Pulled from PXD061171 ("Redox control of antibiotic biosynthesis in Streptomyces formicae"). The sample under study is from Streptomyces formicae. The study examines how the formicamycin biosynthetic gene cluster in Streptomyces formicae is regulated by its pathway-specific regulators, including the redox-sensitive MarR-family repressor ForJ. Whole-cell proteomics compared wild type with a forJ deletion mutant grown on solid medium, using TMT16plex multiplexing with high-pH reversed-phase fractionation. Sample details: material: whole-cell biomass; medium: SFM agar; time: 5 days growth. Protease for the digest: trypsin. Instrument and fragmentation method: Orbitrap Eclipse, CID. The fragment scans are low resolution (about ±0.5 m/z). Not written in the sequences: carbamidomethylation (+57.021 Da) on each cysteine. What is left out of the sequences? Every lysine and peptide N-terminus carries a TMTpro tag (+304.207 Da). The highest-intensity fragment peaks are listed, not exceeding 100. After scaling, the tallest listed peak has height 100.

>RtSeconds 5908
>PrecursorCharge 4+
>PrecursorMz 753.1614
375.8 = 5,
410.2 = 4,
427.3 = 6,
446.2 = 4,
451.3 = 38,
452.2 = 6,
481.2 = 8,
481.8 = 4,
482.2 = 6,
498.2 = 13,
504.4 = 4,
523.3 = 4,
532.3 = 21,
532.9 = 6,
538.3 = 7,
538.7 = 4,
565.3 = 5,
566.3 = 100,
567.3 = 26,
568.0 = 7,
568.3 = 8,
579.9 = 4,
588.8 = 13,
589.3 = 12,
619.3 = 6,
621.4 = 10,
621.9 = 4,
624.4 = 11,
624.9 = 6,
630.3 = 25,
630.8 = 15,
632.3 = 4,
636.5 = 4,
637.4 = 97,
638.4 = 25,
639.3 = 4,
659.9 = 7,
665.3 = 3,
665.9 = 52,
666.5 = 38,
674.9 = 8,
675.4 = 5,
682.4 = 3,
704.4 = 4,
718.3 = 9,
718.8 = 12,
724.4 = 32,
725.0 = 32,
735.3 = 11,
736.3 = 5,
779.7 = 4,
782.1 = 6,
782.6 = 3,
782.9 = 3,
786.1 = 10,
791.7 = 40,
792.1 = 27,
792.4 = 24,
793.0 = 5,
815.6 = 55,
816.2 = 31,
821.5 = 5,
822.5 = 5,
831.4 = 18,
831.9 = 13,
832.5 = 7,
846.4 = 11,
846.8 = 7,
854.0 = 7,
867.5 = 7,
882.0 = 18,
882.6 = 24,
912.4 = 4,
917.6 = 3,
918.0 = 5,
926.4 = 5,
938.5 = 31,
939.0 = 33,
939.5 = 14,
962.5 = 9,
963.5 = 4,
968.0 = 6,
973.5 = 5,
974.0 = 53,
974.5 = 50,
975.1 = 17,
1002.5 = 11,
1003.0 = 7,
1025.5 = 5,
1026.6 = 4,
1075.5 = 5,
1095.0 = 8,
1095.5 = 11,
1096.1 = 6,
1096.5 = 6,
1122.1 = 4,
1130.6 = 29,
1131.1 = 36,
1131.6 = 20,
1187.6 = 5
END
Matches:
#1 VVSDEGALTTAVDEAIAGNAAIADK (confidence 99%)
Elemental formula: C117[13C]14H219N29[15N]4O46; Calculated mass: 3008.6163 Da; Precursor error: +0.1 ppm; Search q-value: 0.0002; From protein: Aspartyl/glutamyl-tRNA(Asn/Gln) amidotransferase subunit B (gatB, A0A291QGN3); Protein positions: 438-462; Species: Streptomyces formicae; Neutral mass: 3008.616 Da
Interpreted peaks: 566.3 [y2], 637.4 [y3], 974.0 [b17++], 451.3 [y1], 1131.1 [b21++], 724.4 [y12++ or b12++], 938.5 [b16++], 567.3 [y2 M+1], 638.4 [y3 M+1], 532.3 [y8++], 882.0 [b15++], 831.4 [y14++], 846.4 [b14++], 624.4 [y10++], 1095.5 [b20++], 1002.5 [b18++], 962.5 [b7], 452.2 [y1 M+1], 968.0 [y17++], 821.5 [y5], 1075.5 [b8], 963.5 [b7 M+1], 917.6 [y16++]